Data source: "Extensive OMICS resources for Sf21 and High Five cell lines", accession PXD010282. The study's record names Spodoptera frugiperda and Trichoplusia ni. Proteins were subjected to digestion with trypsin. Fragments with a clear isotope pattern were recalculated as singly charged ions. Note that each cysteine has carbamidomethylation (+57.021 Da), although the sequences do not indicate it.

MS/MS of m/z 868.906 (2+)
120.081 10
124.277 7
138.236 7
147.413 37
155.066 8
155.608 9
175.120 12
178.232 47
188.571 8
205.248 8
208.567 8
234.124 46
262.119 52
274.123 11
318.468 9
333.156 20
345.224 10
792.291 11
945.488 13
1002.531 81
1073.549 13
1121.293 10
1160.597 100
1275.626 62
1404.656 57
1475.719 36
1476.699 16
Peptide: NFAEN[Deamidated]SAGEQETLAVR (0.99)
Modified residues: deamidation on N5 | Chemical formula: C72H113N21O29 | Explained intensity: 72% | Backbone bonds with an ion: 9 of 15 | Residues whose order the peaks leave open: N1-F2, E9-L13, A14-V15
Matched peaks: 120.081 -> Imm-F, 175.120 -> y1, 234.124 -> a2, 262.119 -> b2, 333.156 -> b3, 345.224 -> y3, 945.488 -> y8, 1002.531 -> y9, 1073.549 -> y10, 1160.597 -> y11, 1275.626 -> y12, 1404.656 -> y13, 1475.719 -> y14